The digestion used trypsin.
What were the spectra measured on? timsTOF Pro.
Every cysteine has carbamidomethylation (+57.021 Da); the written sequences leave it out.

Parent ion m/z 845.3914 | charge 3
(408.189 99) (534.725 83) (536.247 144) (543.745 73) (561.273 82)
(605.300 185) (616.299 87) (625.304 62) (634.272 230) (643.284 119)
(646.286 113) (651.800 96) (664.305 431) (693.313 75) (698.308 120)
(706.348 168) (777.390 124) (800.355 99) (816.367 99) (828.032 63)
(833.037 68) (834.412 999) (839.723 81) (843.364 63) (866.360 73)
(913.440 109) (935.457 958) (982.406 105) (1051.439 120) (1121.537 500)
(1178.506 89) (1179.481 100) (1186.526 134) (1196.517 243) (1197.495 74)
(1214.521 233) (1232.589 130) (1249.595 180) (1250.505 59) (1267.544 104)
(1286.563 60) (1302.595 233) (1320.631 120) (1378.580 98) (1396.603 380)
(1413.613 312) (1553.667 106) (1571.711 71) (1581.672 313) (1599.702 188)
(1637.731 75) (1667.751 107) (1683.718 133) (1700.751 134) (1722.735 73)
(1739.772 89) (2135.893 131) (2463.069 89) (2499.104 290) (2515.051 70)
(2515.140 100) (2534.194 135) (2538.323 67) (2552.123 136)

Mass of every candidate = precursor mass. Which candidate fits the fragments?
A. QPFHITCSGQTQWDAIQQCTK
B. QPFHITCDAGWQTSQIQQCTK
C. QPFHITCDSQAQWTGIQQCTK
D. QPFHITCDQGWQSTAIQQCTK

Answer: C (QPFHITCDSQAQWTGIQQCTK). Counting the matched b and y ions gives 6 for A, 4 for B, 17 for C and 4 for D.

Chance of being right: 99%
What each peak is:
y7 834.412
y8 935.457
y9 1121.537
y5 664.305
b12-NH3 1396.603
b13-H2O 1581.672
b12 1413.613
b10-H2O 1196.517
b10 1214.521
b11-H2O^2 634.272
b13 1599.702
y10 1249.595
y4 536.247
a10 1186.526
b14 1700.751
b14-NH3 1683.718
y6 777.390
b12-H2O^2 698.308
y11 1320.631
b11^2 643.284
b8-NH3 982.406
b11-H2O 1267.544
b13^2 800.355
y3 408.189
b15-H2O 1739.772
y10-H2O^2 616.299
b9-H2O^2 534.725
y9^2 561.273
b10-NH3 1197.495
a13 1571.711
y10^2 625.304